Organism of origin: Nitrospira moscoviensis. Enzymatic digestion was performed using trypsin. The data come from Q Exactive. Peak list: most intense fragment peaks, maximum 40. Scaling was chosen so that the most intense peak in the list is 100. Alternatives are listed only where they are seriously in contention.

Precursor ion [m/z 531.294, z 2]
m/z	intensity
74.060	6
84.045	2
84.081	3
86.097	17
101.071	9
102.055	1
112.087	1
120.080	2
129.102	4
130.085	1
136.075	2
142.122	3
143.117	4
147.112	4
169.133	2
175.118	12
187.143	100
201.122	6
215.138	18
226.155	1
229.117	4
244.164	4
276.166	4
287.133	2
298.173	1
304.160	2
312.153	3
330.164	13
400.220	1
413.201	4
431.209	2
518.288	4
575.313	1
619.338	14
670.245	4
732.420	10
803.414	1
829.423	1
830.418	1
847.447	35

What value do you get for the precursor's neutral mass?
Neutral mass = 2 × (m/z − 1.00728) = 1060.573 Da.

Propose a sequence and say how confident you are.
TIDITTIER (very strong, 99%)

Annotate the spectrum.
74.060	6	a1
84.045	2	imm E-H2O
84.081	3	unknown
86.097	17	imm L/I
101.071	9	unknown
102.055	1	imm E
112.087	1	imm R-NH3
120.080	2	unknown
129.102	4	unknown
130.085	1	unknown
136.075	2	unknown
142.122	3	unknown
143.117	4	unknown
147.112	4	unknown
169.133	2	unknown
175.118	12	y1
187.143	100	a2
201.122	6	int ID-CO
215.138	18	b2
226.155	1	unknown
229.117	4	int ID
244.164	4	unknown
276.166	4	unknown
287.133	2	y2-NH3
298.173	1	unknown
304.160	2	y2
312.153	3	b3-H2O
330.164	13	b3
400.220	1	y3-NH3
413.201	4	unknown
431.209	2	int DITT
518.288	4	y4
575.313	1	unknown
619.338	14	y5
670.245	4	unknown
732.420	10	y6
803.414	1	unknown
829.423	1	unknown
830.418	1	y7-NH3
847.447	35	y7

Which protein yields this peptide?
phenylalanine--tRNA ligase (pheT, A0A0K2G731), residues 294 to 302.

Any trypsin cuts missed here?
No, none.

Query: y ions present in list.
y1, y2, y4, y5, y6 and y7.